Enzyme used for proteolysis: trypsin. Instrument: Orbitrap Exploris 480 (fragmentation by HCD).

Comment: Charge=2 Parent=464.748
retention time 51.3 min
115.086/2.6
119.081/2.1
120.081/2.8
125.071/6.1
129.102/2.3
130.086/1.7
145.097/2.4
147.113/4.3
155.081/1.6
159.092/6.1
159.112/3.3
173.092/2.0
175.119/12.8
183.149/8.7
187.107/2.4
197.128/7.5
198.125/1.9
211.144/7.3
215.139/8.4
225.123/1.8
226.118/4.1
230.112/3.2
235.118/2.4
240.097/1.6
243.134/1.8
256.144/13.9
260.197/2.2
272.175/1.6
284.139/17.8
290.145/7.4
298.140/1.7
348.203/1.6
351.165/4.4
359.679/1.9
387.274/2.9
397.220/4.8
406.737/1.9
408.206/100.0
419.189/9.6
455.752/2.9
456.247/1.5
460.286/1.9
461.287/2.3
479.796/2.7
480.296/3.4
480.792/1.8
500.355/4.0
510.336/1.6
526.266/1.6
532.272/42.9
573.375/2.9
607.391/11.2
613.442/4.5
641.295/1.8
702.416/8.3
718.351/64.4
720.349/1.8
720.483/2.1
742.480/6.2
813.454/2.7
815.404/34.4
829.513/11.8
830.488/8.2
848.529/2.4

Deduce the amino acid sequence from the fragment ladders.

The 2+ precursor at m/z 464.748 corresponds to a neutral mass of 927.481 Da.

The y series goes from the C-terminus, and its starting value is water plus a proton (19.018):
y1 175.119: +156.101 = R
y2 290.145: +115.026 = D
y3 419.189: +129.044 = E
y4 532.272: +113.083 = L/I
y5 718.351: +186.079 = W
y6 815.404: +97.053 = P
Beyond the last y ion, up to the whole peptide (MH+): 113.08 = L/I

Reading from the N-terminal end, the b series starts at a proton (1.007):
b2 211.144: +210.137 = a mass that would fit L/I + P
b3 397.220: +186.076 = W

The match is IPWLEDR (calculated mass 927.481 Da). These steps cannot tell L from I.

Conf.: confident
Fragment ions: 175.119 = y1; 290.145 = y2; 419.189 = y3; 532.272 = y4; 718.351 = y5; 359.679 = y5++; 815.404 = y6; 408.206 = y6++; 211.144 = b2; 397.220 = b3; 351.165 = y5-NH3++; 183.149 = a2; 215.139 = int LE-CO; 225.123 = int LE-H2O; 243.134 = int LE; 256.144 = int PW-CO; 284.139 = int PW; 526.266 = int PWLE; 641.295 = int PWLED; 159.092 = W immonium